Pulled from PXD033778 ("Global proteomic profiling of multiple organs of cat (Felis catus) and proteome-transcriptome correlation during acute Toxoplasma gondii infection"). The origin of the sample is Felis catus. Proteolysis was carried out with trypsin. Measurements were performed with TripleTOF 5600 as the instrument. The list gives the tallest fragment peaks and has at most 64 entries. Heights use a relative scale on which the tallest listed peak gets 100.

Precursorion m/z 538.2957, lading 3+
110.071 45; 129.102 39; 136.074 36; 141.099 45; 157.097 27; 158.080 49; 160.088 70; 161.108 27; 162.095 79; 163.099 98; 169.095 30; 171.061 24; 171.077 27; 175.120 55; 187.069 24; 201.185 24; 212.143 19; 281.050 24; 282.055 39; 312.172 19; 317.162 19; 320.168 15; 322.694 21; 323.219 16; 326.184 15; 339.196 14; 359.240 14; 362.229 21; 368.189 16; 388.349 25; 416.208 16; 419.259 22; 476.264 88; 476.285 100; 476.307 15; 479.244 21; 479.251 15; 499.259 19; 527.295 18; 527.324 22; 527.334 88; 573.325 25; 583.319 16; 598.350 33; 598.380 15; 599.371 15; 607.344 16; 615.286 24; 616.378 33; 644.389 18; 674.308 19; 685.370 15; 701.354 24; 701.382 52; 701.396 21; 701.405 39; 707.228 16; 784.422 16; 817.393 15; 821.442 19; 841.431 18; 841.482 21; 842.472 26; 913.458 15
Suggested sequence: (itraq8)-GGGPAGAGGEAPAALR, 99%
Modifications: an iTRAQ 8-plex tag on the N-terminus; Calculated mass: 1611.8636 Da; Error: +1.1 ppm; Backbone bonds with an ion: 9 of 15; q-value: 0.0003; From protein: Exoribonuclease phosphorolytic domain-containing protein (EXOSC6, A0ABI7WDB1); Precursor neutral mass: 1611.865 Da
Identified fragments:
y1	175.120
y3	359.240
y5	527.334
y8	784.422
b1	362.229
b2	419.259
b3	476.285
b4	573.325
b6	701.382